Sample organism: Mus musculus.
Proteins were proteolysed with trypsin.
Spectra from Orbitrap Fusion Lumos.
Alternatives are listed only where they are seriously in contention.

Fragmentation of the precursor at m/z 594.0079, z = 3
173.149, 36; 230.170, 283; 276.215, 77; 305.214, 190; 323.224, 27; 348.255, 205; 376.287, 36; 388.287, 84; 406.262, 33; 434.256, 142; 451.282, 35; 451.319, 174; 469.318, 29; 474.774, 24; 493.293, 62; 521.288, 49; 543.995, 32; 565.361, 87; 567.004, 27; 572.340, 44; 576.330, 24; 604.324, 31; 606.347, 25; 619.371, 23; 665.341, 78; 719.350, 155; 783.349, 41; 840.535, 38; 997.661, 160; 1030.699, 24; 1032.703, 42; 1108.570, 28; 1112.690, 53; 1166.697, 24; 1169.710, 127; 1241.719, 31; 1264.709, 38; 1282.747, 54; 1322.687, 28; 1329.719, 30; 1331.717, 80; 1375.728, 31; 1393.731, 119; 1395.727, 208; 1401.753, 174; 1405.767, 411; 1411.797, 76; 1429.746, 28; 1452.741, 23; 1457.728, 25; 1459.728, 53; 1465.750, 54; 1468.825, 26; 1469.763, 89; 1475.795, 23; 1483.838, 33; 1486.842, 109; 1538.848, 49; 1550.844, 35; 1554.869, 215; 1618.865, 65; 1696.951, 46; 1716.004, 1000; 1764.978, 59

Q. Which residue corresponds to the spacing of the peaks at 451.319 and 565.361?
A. For a gap of 114.042, the match is asparagine (N), with residue mass 114.043.

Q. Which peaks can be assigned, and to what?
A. y1 +K(+304.21) (451.319) | y2 +N (565.361) | y3 +K(+304.21) (997.661) | y4 +D (1112.690) | b1 +(+304.21)-E (434.256) | b2 +S (521.288) | b4 +M(+15.99)D (783.349) | y5-18 (1241.719) | b3-64 (604.324) | b4-64 (719.350) | a1 (406.262) | a2 (493.293) | tag ion (305.214)

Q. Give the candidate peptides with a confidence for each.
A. (+304.21)-ESM(+15.99)DK(+304.21)NK(+304.21) - firm, 99%

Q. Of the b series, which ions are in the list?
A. b1, b2 and b4.

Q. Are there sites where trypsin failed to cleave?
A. 1, located after K5.

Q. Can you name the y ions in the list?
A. y1, y2, y3 and y4.

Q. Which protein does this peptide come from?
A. Isocitrate dehydrogenase [NAD] subunit alpha, mitochondrial (Idh3a, Q9D6R2), residues 86 to 92.